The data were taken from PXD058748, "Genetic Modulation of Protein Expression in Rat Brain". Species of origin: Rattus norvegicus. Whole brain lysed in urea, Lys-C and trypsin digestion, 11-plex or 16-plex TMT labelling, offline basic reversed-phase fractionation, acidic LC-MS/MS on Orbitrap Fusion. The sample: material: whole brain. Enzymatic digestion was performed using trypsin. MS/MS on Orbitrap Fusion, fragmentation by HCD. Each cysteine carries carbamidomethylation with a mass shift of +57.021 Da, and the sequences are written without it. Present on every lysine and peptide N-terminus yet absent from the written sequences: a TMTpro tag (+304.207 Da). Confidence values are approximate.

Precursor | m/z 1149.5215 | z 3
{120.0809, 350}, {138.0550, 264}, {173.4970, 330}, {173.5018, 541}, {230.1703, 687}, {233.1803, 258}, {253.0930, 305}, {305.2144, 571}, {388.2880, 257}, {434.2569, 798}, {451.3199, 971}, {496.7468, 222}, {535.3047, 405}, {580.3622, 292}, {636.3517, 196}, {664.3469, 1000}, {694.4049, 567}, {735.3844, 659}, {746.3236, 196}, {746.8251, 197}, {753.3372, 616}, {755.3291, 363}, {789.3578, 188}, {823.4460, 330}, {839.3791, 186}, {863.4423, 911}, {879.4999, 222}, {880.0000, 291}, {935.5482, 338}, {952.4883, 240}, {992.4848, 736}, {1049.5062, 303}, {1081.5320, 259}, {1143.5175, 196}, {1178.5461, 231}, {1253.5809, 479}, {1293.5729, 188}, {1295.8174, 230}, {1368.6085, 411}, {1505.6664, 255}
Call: ETEAQEGEDDTFLTAHDGDEEENEK
Chance of being right: 99%
Modifications: only the fixed ones
Precursor error: +0.4 ppm
Share of listed intensity explained: 71%
Order not shown by the fragments: D10-L13, T14-A15, G18-D19
Peak annotations: imm F at 120.0809, internal HD at 253.0930, whole tag at 305.2144, b1+ at 434.2569, y1+ at 451.3199, b2+ at 535.3047, y2+ at 580.3622, a3+ at 636.3517, b3+ at 664.3469, y3+ at 694.4049, b4+ at 735.3844, y10++ at 753.3372, y4+ at 823.4460, y12++ at 839.3791, b5+ at 863.4423, y5+ at 952.4883, b6+ at 992.4848, b7+ at 1049.5062, y6+ at 1081.5320, p-H2O+++ at 1143.5175, b8+ at 1178.5461, y8+ at 1253.5809, b9+ at 1293.5729, y9+ at 1368.6085, y10+ at 1505.6664